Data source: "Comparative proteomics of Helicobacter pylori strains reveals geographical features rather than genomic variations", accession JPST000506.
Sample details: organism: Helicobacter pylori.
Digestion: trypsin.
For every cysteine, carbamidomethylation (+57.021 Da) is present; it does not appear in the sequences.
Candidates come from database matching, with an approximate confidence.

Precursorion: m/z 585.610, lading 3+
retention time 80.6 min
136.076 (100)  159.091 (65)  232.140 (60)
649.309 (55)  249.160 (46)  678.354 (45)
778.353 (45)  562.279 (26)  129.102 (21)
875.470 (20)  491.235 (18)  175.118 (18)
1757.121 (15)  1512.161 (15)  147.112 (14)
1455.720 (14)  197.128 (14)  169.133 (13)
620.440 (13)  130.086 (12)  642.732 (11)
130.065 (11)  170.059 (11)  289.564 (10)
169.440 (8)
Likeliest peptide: YLESGLWQESAGCVR
P(correct): 90%
Alternatives: nothing close
Calculated mass: 1753.8094 Da; Cleavages seen: 5 of 14; From protein: Nucleoside triphosphate pyrophosphatase (HP_1240, O25838); Protein positions: 136-150
Ions assigned:
136.076	Imm-Y
159.091	Imm-W
175.118	y1
249.160	a2
491.235	y4
562.279	y5
649.309	y6
778.353	y7